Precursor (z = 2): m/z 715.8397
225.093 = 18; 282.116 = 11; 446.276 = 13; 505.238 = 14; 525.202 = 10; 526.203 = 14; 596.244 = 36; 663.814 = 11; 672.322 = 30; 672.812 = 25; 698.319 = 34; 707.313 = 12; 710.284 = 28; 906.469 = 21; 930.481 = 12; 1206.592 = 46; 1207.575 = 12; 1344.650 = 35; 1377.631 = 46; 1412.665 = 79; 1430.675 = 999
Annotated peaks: 282.116 b3, 446.276 y4, 525.202 b6, 596.244 b7, 663.814 y14-NH3^2, 672.322 y14^2, 710.284 b8, 906.469 y9, 1206.592 y13, 1430.675 p
Candidates, best first:
#1 SHGGADANGFASAIR	probable, 90%
Molecular formula: C59H91N21O21; Calculated mass: 1429.6698 Da; Precursor mass error: -3.5 ppm; Explained intensity: 80%; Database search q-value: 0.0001; Precursor neutral mass: 1429.665 Da; Order not shown by the fragments: G4-D6, G9-A11, S12-R15

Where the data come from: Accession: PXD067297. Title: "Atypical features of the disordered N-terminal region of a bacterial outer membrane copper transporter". Species sampled: Caulobacter vibrioides NA1000. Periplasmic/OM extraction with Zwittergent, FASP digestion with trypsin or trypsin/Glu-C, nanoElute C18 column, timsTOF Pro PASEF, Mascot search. Sample conditions: strain: NA1000; medium: PYE. The proteins underwent trypsin digestion. The peptides were measured on timsTOF Pro.